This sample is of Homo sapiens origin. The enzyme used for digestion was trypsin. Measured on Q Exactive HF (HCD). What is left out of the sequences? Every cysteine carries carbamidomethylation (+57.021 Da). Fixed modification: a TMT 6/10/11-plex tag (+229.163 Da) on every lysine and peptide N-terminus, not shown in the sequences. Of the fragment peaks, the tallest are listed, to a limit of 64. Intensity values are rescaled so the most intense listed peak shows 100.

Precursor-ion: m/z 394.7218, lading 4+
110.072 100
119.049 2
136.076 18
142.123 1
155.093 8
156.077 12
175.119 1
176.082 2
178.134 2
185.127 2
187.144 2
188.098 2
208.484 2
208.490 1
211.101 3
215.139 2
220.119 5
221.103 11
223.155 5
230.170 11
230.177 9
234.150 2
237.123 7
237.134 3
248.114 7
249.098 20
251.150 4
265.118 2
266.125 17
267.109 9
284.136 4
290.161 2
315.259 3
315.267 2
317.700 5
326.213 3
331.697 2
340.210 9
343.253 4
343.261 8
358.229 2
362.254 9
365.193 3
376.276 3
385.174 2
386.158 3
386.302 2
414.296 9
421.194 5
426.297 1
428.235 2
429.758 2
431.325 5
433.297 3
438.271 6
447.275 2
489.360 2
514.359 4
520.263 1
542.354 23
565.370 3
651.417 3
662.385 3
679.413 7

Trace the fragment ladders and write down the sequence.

The precursor at m/z 394.7218, charge 4+, has a neutral mass of 1574.858 Da.

Reading from the C-terminal end, the y series starts at water plus a proton (19.018):
y1 156.077: +137.059 = H
y2 284.136: +128.059 = Q
y3 421.194: +137.058 = H
y4 520.263: +99.069 = V
From the end of the y ladder to the whole peptide (MH+): 1055.60 = an unread stretch

We read the b series from the N-terminus, starting from a proton (1.007):
b1 343.253: +342.246 = L/I with the terminal +229.16
b2 414.296: +71.043 = A
b3 542.354: +128.058 = Q
b4 679.413: +137.059 = H

The complement of y 520.263 lies 377.20 from b 679.413: an unread stretch

Together the steps give LAQH[377.20 Da]VHQH, with each open stretch written as its mass. Read L as L or I.

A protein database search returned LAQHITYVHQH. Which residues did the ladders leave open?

ITY accounts for the 377.20 gap (calc. 377.195).
Peptide mass: 1574.852 Da (calculated).

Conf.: almost certain, 99%
Ions assigned:
mz,ion
156.077,y1
284.136,y2
421.194,y3
211.101,y3++
520.263,y4
343.253,b1
414.296,b2
542.354,b3
679.413,b4
340.210,b4++
447.275,b6++
266.125,y2-H2O
267.109,y2-NH3
662.385,b4-NH3
331.697,b4-NH3++
438.271,b6-H2O++
315.259,a1
386.302,a2
514.359,a3
651.417,a4
187.144,internal-IT-CO
215.139,internal-IT
223.155,internal-HI-CO
237.123,internal-TY-CO
237.134,internal-VH
251.150,internal-HI
265.118,internal-TY
365.193,internal-VHQ
110.072,Imm-H
136.076,Imm-Y
230.170,intact tag